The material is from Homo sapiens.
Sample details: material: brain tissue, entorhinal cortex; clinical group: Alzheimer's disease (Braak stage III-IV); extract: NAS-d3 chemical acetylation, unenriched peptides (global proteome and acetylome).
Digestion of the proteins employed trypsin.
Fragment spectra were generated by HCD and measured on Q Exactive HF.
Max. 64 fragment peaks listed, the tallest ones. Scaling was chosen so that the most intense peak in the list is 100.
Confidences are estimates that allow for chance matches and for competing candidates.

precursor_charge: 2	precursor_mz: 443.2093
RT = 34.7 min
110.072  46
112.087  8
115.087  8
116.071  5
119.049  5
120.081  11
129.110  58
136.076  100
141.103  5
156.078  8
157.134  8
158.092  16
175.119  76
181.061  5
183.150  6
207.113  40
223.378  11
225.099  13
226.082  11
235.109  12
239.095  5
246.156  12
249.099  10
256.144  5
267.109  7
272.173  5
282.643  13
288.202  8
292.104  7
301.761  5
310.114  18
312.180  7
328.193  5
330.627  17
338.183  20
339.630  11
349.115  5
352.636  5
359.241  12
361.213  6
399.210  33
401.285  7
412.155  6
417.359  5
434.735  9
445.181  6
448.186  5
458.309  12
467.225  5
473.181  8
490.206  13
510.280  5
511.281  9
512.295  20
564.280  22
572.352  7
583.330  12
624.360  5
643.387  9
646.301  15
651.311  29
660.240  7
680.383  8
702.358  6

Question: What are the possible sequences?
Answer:
#1 AYSPEYR: confident, 99%

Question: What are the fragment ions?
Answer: imm. R-NH3 at 112.087, imm. Y at 136.076, y1-NH3 at 158.092, y1 at 175.119, a2 at 207.113, b2 at 235.109, y4++ at 282.643, y2 at 338.183, y3 at 467.225, y4 at 564.280, y5 at 651.311

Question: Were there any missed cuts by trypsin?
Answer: No.

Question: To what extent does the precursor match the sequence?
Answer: Theoretical m/z = 443.2087, thus error = +1.4 ppm.

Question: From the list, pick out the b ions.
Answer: b2.

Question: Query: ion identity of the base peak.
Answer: Assignment for m/z 136.076: imm. Y, i.e. the immonium ion of tyrosine.